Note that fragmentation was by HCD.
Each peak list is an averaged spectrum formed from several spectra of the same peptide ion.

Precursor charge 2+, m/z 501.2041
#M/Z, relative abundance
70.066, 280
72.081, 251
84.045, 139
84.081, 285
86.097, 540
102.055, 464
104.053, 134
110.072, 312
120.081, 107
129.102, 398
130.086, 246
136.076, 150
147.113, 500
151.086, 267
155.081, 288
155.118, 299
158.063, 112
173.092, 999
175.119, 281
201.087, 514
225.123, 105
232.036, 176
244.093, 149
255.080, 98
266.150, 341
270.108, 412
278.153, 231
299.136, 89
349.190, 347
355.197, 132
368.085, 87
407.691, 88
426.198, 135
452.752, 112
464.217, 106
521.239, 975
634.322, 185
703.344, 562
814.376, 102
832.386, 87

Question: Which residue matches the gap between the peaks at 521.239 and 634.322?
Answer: gap=113.083; residue=leucine or isoleucine (L/I); residue mass=113.084

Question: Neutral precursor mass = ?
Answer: Result 1000.394 Da; calc: (m/z − 1.00728) × 2.

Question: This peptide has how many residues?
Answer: A total of 9 residues.

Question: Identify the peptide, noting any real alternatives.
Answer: {"AES[Phospho]IGDAMK": 0.99}

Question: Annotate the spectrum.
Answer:
173.09  a2+
521.24  y5+
703.34  y7-H3PO4+
86.10  imm. L/I
201.09  b2+
147.11  y1+
102.06  imm. E
270.11  b3-H3PO4+
129.10  y1-H2O+
349.19  y3+
84.08  imm. K-NH3
130.09  y1-NH3+
278.15  y2+
634.32  y6+
244.09  int. GDA
84.05  imm. E-H2O
104.05  imm. M
464.22  y4+
368.09  b3+
832.39  y8-H3PO4+

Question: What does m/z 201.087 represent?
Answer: The peak at m/z 201.087 is the ion b2+, which here means the first 2 residues (AE), charge 1+.

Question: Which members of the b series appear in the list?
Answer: b2 and b3.

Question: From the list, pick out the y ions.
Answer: y1, y2, y3, y4, y5 and y6.